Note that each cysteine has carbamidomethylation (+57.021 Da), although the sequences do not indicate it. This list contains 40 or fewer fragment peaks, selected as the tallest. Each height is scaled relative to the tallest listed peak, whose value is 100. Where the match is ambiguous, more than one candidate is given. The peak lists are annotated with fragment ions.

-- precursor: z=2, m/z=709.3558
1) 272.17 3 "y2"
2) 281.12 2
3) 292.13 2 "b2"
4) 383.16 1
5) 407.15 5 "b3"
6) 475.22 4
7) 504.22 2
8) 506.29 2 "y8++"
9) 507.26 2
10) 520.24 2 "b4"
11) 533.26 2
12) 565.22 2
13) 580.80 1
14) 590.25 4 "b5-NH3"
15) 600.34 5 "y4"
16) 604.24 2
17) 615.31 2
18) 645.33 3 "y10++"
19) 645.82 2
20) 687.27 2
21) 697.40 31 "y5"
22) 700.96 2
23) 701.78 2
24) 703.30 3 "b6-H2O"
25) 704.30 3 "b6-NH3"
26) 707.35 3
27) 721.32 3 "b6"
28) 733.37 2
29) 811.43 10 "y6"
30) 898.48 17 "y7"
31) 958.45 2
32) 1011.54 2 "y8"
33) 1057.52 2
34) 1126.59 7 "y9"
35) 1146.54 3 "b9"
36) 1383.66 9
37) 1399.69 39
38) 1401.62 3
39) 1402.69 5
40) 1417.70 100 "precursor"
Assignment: QYDISNPQK[Lactyl]PR - good, 85%
Modifications: lactylation on K9
Elemental formula: C61H96N18O21
Monoisotopic mass: 1416.6997 Da
Error: -1.9 ppm
Measured neutral mass: 1416.697 Da
Stretches of unproven order: Q8-K9, P10-R11

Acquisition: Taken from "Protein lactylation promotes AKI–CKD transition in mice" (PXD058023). Source species: Mus musculus. Conditions of this sample: material: kidney. Digestion enzyme: trypsin. MS used: timsTOF Pro. Processing: isotope clusters collapsed and converted to charge 1; other peaks left as measured.